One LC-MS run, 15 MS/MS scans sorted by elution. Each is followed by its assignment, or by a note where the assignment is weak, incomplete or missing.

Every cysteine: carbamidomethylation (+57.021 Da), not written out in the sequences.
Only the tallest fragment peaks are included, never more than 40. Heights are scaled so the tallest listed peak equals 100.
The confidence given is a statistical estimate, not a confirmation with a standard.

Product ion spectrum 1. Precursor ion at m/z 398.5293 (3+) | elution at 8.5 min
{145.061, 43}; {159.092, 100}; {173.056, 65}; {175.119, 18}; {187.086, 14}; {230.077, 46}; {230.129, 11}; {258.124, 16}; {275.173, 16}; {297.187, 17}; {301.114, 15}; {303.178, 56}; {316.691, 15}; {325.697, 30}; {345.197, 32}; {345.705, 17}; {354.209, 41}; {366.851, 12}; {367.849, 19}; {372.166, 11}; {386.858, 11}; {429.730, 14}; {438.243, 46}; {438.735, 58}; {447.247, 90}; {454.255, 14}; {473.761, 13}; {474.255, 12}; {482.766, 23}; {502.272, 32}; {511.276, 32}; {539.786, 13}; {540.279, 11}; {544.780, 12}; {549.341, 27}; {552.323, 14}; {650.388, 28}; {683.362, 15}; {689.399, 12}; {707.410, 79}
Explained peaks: no ion series assigned
Best candidate: unidentified

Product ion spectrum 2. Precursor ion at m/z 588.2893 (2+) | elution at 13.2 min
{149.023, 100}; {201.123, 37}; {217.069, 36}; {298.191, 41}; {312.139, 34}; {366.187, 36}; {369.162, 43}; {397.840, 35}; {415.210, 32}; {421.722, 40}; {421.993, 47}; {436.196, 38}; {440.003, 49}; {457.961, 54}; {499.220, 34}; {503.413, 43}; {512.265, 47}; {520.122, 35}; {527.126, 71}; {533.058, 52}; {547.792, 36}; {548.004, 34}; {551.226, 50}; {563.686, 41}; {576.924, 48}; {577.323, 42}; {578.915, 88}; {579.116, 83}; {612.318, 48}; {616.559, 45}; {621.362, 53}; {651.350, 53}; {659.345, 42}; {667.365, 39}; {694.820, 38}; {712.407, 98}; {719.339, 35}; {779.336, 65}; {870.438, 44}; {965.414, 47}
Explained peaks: 870.438 y8, 719.339 b7
Best candidate: GFTLNDAANSR[Label:13C(6)15N(4)]
P(correct): 35%
Alternatives: M[Oxidation]AGSEQQRPR (prob. 20%)

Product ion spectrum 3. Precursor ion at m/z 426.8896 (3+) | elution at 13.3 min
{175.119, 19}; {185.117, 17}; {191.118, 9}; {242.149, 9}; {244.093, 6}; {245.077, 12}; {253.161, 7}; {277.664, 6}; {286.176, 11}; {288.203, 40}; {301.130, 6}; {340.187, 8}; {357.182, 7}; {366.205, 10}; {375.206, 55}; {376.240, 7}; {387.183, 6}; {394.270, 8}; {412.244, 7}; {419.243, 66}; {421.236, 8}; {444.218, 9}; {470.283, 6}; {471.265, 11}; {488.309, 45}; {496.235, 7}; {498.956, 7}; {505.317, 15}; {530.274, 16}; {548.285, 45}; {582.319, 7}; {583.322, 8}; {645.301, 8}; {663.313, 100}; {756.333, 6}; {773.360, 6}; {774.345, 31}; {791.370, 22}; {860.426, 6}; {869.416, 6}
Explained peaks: no ion series assigned
Best candidate: no confident match

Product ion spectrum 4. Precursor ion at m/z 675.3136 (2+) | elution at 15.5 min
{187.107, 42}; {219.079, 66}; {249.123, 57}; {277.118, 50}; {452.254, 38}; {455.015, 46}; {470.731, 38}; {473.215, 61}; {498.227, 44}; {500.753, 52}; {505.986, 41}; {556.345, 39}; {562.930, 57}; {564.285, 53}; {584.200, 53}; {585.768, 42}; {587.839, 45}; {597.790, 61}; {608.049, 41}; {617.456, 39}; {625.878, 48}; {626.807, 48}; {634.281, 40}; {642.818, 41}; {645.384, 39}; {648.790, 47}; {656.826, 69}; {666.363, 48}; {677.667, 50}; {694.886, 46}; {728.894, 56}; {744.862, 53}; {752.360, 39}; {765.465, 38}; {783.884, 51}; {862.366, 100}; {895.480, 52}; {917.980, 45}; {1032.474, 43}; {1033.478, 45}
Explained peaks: 862.366 y8, 1032.474 y10, 219.079 b2, 1033.478 y10 13C
Best candidate: SMVAVMDSDTTGK[Label:13C(6)15N(2)]
P(correct): 45%

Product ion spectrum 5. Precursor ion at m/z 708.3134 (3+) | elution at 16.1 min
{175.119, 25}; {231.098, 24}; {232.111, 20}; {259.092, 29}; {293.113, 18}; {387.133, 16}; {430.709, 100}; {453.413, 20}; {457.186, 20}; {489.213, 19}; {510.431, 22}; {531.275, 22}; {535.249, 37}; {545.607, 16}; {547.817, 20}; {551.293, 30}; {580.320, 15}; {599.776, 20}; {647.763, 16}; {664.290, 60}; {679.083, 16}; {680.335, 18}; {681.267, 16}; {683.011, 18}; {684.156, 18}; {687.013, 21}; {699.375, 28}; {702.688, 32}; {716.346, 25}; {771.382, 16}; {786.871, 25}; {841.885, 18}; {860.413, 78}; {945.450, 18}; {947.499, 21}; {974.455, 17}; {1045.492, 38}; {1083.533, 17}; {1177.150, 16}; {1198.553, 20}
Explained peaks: 175.119 y1, 551.293 y4, 771.382 y6, 1083.533 y9, 1198.553 y10, 599.776 y10 2+, 259.092 b2, 841.885 y13-H2O 2+, 231.098 a2
Best candidate: EEYEMK[GG]DPTNGYYNVR with an M+1 precursor
P(correct): 80%

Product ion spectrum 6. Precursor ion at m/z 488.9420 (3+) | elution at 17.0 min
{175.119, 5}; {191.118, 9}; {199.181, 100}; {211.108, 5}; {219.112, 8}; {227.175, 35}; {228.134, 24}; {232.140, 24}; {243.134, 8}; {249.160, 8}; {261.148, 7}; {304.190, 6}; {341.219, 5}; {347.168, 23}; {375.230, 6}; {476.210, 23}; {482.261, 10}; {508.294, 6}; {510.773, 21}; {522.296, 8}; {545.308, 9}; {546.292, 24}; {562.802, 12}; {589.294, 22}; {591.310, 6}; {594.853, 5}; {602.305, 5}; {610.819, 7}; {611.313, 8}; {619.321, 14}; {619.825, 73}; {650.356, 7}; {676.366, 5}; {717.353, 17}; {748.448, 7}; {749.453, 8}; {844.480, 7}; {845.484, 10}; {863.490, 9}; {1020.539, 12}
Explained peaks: no ion series assigned
Best candidate: none found

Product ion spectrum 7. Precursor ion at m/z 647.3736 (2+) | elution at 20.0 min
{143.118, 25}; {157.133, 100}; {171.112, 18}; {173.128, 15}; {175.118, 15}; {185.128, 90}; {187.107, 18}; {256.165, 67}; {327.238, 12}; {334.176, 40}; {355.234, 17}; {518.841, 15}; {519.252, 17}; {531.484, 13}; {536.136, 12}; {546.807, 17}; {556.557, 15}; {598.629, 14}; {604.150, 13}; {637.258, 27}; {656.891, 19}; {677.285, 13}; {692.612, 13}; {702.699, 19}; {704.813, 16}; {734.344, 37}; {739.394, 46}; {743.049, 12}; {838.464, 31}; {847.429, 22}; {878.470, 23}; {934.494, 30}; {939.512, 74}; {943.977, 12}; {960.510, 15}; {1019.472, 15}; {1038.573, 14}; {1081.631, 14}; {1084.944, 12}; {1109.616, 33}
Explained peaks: 739.394 y6, 838.464 y7, 939.512 y8, 1038.573 y9, 1109.616 y10, 185.128 b2, 256.165 b3, 355.234 b4, 157.133 a2, 327.238 a4, 143.118 internal AV-CO, 171.112 internal AV
Best candidate: AIAVTVQEMVTK[Label:2H(4)]
P(correct): 85%
Calculated monoisotopic mass: 1292.7312 Da
Share of listed intensity explained: 51%

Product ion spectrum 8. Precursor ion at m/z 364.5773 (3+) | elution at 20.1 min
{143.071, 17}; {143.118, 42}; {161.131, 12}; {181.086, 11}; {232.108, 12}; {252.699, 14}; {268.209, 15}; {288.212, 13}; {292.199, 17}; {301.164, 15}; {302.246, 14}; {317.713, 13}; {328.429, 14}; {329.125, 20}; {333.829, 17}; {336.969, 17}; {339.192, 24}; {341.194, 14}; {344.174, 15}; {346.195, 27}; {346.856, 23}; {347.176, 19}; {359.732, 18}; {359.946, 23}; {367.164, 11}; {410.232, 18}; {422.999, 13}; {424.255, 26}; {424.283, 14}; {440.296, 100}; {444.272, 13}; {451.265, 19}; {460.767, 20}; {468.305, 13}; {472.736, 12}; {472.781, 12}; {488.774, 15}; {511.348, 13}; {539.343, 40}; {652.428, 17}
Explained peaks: 268.209 y2, 440.296 y4, 468.305 b4, 539.343 b5, 652.428 b6, 317.713 b6-H2O 2+, 511.348 a5
Best candidate: K[Label:13C(6)15N(2)]IAFAITAIK[Label:13C(6)15N(2)]
P(correct): 25%

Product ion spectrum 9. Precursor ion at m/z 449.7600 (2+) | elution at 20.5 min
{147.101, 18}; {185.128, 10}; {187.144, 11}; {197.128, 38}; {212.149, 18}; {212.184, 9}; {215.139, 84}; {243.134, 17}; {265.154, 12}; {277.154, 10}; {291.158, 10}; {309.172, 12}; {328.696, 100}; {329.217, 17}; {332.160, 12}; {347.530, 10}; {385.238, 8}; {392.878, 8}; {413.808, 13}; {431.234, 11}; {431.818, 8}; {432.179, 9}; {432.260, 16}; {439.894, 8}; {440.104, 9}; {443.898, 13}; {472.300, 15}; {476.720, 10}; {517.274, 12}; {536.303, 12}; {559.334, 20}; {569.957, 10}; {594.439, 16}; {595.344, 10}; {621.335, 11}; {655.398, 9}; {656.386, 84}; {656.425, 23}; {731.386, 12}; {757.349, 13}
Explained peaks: 212.149 y2, 472.300 y4, 559.334 y5, 656.386 y6, 328.696 y6 2+, 385.238 y7 2+, 243.134 b2, 215.139 a2, 332.160 internal PSF
Best candidate: ELPSFLGK[Label:13C(6)15N(2)]
P(correct): 99%
Calculated monoisotopic mass: 897.5051 Da
Share of listed intensity explained: 48%

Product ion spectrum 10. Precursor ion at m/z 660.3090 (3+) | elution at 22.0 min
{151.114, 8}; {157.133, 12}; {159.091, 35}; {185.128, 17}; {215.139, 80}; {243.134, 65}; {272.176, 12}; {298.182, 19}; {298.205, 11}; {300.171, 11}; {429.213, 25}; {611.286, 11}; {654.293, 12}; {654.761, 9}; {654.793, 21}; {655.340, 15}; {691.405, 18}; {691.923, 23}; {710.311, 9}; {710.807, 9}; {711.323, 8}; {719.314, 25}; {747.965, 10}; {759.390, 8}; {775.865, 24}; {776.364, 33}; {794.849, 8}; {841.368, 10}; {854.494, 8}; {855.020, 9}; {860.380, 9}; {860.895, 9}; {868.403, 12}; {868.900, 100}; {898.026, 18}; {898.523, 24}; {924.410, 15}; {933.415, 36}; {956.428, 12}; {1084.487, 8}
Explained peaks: 298.205 y2, 611.286 y10 2+, 654.793 y11 2+, 719.314 y12 2+, 775.865 y13 2+, 868.900 y14 2+, 933.415 y15 2+, 243.134 b2, 429.213 b3, 841.368 b14 2+, 710.311 y12-H2O 2+, 710.807 y12-NH3 2+, 860.380 y14-NH3 2+, 924.410 y15-H2O 2+, 215.139 a2, 272.176 internal WL-CO, 300.171 internal WL, 159.091 immonium W, 776.364 y13 2+ 13C
Best candidate: IEWLESHQDADIEDFK[Label:2H(4)]
P(correct): 70%

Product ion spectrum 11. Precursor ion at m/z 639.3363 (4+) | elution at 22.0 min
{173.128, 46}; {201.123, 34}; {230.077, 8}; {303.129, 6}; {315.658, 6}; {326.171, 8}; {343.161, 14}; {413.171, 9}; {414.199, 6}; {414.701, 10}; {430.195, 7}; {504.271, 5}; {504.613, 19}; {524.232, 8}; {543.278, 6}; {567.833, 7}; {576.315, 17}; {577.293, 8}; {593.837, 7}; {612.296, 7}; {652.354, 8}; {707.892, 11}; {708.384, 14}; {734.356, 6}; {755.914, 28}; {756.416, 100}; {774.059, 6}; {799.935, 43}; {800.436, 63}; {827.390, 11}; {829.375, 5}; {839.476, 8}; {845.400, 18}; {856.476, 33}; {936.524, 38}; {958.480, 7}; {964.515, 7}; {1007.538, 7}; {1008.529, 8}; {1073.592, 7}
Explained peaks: 708.384 y18 3+, 201.123 b2, 430.195 b4, 543.278 b5, 845.400 b8, 958.480 b9, 413.171 b4-NH3, 612.296 b6-H2O, 827.390 b8-H2O, 173.128 a2, 303.129 internal SSQ, 326.171 internal PLD, 343.161 internal NDL, 576.315 internal PLDLH
Best candidate: TVNDLSSQLSPLDLHPSLK[GG]MSR with an M+2 precursor
P(correct): 60%

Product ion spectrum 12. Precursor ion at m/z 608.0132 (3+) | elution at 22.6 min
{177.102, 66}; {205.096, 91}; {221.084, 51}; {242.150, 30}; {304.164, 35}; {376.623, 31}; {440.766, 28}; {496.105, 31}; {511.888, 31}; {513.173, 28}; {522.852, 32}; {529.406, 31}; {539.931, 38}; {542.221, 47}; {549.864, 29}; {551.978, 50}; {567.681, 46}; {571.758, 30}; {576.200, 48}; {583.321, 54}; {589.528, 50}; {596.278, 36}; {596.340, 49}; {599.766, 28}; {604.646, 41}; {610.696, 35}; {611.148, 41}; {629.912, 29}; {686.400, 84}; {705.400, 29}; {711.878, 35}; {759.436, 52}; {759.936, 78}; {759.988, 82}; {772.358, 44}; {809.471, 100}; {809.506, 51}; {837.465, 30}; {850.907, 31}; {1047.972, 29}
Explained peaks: 686.400 y11 2+, 759.936 y12 2+, 809.471 y13 2+, 205.096 b2, 304.164 b3, 177.102 a2
Best candidate: GFVFITFK[Label:13C(6)15N(2)]EEEPVK[Label:13C(6)15N(2)]K[Label:13C(6)15N(2)]
P(correct): 25%

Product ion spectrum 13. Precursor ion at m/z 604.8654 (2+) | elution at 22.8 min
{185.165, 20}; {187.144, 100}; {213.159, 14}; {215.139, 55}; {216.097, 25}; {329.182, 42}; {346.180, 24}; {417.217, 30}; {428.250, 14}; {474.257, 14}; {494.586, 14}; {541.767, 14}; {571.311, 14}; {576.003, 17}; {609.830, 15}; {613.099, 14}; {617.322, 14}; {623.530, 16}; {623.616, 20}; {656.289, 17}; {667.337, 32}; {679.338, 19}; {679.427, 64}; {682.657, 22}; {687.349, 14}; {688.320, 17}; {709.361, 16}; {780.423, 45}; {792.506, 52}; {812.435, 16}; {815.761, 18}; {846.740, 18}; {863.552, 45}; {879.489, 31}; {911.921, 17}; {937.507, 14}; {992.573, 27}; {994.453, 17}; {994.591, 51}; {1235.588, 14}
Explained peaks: 679.427 y7, 792.506 y8, 863.552 y9, 994.591 y10, 215.139 b2, 346.180 b3, 417.217 b4, 187.144 a2, 329.182 internal ALGS
Best candidate: TLMALGSLAVTK[Label:2H(4)]
P(correct): 85%
Calculated monoisotopic mass: 1207.7148 Da
Share of listed intensity explained: 44%

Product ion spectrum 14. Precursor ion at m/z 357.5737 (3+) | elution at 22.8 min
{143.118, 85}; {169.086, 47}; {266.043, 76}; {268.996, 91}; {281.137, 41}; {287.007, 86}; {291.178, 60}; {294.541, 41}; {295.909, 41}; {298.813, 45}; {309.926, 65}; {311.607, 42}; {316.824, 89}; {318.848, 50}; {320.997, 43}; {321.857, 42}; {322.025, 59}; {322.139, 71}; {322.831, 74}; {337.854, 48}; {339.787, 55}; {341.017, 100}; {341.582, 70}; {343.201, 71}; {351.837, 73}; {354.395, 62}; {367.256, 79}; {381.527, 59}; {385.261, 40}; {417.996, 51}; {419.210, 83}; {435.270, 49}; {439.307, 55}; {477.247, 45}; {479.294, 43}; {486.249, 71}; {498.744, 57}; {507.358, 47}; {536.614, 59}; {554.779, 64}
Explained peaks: no ion series assigned
Best candidate: no reliable match

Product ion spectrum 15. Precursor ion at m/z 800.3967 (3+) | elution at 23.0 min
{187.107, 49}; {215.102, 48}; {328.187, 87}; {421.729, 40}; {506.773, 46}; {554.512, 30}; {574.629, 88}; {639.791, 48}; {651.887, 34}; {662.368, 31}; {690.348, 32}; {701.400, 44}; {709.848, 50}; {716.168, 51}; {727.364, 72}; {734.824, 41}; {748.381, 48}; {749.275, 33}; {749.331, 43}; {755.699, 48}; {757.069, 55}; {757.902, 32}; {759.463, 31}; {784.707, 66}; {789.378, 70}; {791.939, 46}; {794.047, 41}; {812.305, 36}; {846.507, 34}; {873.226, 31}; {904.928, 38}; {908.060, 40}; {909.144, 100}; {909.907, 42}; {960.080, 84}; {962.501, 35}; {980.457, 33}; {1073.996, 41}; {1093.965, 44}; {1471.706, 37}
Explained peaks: no ion series assigned
Best candidate: unassigned

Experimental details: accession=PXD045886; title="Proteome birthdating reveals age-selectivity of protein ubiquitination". Organism of origin: Homo sapiens. The study develops proteome birthdating, which barcodes proteins by their time of synthesis with NeuCode isotopic lysine labels, to measure turnover and the age distribution of ubiquitinated proteins in human cells. These two runs are vehicle (DMSO) treated replicates. The proteins had been digested by trypsin. The mass spectrometer used was Orbitrap Fusion Lumos, with HCD as the fragmentation method.